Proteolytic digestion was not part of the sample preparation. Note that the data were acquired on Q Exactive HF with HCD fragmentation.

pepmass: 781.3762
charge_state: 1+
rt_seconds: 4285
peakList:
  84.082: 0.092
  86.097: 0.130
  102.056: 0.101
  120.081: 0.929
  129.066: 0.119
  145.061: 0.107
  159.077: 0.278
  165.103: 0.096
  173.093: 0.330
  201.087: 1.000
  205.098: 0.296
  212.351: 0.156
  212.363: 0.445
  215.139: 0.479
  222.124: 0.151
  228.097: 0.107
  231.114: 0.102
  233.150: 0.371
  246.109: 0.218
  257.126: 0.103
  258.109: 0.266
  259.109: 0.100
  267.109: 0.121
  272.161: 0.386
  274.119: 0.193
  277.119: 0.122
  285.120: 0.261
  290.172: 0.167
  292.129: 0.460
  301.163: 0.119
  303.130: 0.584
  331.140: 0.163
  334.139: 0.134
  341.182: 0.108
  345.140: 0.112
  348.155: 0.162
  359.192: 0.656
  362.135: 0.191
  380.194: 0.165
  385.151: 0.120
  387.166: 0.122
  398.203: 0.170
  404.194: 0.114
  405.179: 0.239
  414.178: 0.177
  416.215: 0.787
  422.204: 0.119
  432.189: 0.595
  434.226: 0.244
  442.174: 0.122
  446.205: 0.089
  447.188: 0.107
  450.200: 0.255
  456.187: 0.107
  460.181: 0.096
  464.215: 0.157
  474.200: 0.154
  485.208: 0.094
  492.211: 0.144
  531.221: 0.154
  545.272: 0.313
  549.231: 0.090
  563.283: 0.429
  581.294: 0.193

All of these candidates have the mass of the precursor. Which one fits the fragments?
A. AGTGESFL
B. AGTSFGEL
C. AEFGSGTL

C - AEFGSGTL.

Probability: 98%
Peak annotations: y2 (233.150); y3 (290.172); y5 (434.226); y6 (581.294); b2 (201.087); b3 (348.155); b4 (405.179); b5 (492.211); b6 (549.231); y2-H2O (215.139); y3-H2O (272.161); y4-H2O (359.192); y5-H2O (416.215); y6-H2O (563.283); b4-H2O (387.166); b5-H2O (474.200); b6-H2O (531.221); a2 (173.093); a5 (464.215); GS internal (145.061); GT internal (159.077); FG internal (205.098); SGT-H2O internal (228.097); SGT internal (246.109); EF-H2O internal (259.109); FGS-H2O internal (274.119); EF internal (277.119); FGS internal (292.129); GSGT internal (303.130); EFG internal (334.139); imm L/I (86.097); imm E (102.056); imm F (120.081)